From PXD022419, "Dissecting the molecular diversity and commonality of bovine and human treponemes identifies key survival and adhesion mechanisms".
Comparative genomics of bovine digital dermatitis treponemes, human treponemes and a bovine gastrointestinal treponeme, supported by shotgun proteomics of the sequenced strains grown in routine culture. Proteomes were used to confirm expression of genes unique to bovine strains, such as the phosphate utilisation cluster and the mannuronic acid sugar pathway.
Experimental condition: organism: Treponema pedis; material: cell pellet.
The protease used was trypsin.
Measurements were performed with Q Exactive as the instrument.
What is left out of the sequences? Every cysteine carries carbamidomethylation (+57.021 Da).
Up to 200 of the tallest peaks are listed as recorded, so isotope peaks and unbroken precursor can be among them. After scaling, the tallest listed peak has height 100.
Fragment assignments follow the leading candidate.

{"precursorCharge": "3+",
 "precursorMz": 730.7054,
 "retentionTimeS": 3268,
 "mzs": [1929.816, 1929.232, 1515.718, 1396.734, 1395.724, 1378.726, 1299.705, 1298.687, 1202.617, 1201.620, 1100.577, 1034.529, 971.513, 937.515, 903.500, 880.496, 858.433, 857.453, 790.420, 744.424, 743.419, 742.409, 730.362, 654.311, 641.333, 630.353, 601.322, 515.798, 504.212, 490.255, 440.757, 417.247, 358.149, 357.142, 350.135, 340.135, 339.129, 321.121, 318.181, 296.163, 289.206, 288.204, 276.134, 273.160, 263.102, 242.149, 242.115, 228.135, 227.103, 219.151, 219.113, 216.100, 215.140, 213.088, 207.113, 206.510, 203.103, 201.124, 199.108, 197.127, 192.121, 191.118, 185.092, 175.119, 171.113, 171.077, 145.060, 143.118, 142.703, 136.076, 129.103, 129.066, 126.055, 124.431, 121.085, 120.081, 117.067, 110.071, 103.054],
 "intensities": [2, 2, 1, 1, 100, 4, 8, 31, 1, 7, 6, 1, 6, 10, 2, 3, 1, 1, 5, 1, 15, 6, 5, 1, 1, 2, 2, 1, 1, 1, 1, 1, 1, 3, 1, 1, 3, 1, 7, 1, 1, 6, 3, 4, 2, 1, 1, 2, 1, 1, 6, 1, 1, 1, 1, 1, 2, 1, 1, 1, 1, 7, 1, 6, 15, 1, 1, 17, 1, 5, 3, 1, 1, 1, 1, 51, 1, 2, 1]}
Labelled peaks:
m/z 175.119: y1
m/z 417.247: y3
m/z 630.353: y5
m/z 880.496: y7
m/z 440.757: y7²⁺
m/z 937.515: y8
m/z 1100.577: y9
m/z 1201.620: y10
m/z 601.322: y10²⁺
m/z 1298.687: y11
m/z 1395.724: y12
m/z 171.113: b2
m/z 318.181: b3
m/z 641.333: y11-NH3²⁺
m/z 1378.726: y12-NH3
m/z 143.118: a2
m/z 117.067: int GS-CO
m/z 129.066: int AG
m/z 145.060: int GS
m/z 185.092: int DP-CO
m/z 191.118: int FA-CO
m/z 199.108: int PT
m/z 213.088: int DP
m/z 219.113: int FA
m/z 228.135: int LN
m/z 263.102: int FD
m/z 276.134: int FAG
m/z 350.135: int SFD
m/z 358.149: int YGH
m/z 110.071: imm(H)
m/z 120.081: imm(F)
m/z 136.076: imm(Y)
m/z 121.085: imm(F) iso1
m/z 192.121: int FA-CO iso1
m/z 1202.617: y10 iso1
m/z 1396.734: y12 iso1
Peptide candidates: {"AVFAGSFDPPTYGHLNVIER": "99%"}
Molecular formula: C101H148N26O29 | From protein: Phosphopantetheine adenylyltransferase (coaD, S6A510) | Position in protein: 4-23 | Residues the ladder does not order: A1-V2, A4-D8, H14-L15, N16-V17, I18-E19